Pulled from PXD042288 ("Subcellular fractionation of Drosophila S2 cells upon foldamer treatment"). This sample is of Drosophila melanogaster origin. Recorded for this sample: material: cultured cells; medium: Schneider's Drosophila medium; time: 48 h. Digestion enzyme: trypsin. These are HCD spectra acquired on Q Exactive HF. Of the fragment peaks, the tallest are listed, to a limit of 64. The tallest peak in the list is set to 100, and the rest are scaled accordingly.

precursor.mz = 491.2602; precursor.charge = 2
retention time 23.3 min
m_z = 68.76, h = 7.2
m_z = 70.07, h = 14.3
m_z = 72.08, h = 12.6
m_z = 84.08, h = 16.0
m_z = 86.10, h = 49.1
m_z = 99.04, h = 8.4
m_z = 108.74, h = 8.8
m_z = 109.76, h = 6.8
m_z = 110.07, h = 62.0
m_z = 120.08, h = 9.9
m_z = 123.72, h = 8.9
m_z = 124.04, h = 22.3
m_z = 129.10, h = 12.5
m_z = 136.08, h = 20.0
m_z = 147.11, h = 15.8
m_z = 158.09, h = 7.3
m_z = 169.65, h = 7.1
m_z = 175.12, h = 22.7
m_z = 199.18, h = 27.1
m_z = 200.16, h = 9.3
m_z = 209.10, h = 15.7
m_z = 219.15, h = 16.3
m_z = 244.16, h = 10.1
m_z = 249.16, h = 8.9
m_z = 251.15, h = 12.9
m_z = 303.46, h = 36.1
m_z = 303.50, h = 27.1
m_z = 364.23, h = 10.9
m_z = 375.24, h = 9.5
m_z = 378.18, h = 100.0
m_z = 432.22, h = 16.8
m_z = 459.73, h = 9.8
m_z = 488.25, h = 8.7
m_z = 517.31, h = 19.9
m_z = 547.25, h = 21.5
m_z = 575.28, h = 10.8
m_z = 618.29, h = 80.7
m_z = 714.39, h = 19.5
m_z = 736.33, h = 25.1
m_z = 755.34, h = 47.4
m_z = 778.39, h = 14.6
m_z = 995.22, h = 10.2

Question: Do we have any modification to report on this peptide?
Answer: No, nothing to report.

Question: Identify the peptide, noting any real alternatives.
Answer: LLHADQER
How sure: firm, 99%

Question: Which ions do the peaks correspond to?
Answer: 175.12 -> y1, 432.22 -> y3, 547.25 -> y4, 618.29 -> y5, 755.34 -> y6, 378.18 -> y6 2+, 364.23 -> b3, 158.09 -> y1-NH3, 199.18 -> a2, 209.10 -> internal HA, 251.15 -> internal LH, 86.10 -> imm L/I, 110.07 -> imm H

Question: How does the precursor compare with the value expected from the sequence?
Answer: The m/z should be 491.2592 in theory, so the error is +1.9 ppm.

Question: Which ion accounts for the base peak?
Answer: That peak, m/z 378.18, is y6 2+: the last 6 residues (HADQER), charge 2+.

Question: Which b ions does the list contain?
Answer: b3.